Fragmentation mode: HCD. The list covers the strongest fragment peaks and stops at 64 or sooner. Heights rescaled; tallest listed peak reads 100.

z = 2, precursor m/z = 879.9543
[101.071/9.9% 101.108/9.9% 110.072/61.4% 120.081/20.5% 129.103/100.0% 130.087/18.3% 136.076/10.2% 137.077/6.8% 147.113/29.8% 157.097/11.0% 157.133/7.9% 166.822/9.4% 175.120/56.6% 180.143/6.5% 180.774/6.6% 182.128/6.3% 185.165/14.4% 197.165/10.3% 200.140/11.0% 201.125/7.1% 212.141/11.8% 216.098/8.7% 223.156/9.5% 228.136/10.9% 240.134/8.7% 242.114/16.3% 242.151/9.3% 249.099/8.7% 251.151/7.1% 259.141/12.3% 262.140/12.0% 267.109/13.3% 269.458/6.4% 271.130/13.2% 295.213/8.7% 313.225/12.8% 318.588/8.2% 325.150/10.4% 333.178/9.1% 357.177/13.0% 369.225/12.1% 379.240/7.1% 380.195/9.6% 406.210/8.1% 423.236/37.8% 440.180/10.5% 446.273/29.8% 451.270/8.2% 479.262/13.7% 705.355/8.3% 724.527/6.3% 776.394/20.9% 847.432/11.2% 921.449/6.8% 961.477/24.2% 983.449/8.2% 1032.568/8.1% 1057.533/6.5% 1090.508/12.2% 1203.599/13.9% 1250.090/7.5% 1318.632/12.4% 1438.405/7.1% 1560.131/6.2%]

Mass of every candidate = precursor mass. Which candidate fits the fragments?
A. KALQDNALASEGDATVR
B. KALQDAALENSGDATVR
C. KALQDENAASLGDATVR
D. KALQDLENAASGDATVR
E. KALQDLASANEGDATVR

The answer is D, KALQDLENAASGDATVR. Matching the b and y ions to the spectrum gives 6 for A, 7 for B, 6 for C, 11 for D and 7 for E.

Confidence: 99%
Identified fragments: y1 = 175.120 | y4 = 446.273 | y7 = 705.355 | y8 = 776.394 | y9 = 847.432 | y10 = 961.477 | y11 = 1090.508 | y12 = 1203.599 | y13 = 1318.632 | b2 = 200.140 | b3 = 313.225 | b2-H2O = 182.128 | b3-H2O = 295.213 | a1 = 101.108 | internal ASG = 216.098 | internal LQD = 357.177 | Q immonium = 101.071